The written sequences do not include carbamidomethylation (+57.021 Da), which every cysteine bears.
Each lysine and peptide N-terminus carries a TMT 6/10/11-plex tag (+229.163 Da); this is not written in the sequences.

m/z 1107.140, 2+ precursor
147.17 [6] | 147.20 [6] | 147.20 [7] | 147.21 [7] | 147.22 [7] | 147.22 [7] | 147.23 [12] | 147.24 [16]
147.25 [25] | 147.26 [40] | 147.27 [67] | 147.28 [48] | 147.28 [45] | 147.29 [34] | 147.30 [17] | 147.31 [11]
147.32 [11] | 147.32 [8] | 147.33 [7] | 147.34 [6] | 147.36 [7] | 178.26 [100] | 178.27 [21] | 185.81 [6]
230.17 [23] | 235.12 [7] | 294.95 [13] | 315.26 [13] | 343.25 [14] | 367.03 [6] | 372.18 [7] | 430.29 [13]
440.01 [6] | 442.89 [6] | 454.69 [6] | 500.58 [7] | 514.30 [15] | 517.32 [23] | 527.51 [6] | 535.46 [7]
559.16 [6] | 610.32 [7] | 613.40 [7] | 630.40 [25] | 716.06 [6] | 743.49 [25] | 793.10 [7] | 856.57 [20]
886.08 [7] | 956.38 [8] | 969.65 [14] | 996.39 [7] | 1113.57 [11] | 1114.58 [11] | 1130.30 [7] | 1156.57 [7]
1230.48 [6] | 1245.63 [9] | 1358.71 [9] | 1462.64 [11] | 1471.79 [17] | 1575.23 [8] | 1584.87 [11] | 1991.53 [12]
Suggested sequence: LSSLIILMPHHVEPLER [confident, 99%]
Modified residues: only the fixed ones
Share of listed intensity explained: 22%
Bond coverage: 9 of 16
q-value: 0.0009
Measured neutral mass: 2212.265 Da
Order not shown by the fragments: P9-E13, P14-R17
Identified fragments: {"230.17": "cleaved tag", "315.26": "a1", "343.25": "b1", "430.29": "b2", "514.30": "y4", "517.32": "b3", "630.40": "b4", "743.49": "b5", "856.57": "b6", "969.65": "b7", "1113.57": "y9", "1114.58": "y9 iso1"}

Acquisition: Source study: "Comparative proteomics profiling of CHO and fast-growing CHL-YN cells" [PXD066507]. The material is from Cricetulus griseus. The peptides come from proteins digested with trypsin. Instrument: Orbitrap Fusion Lumos (fragmentation by HCD).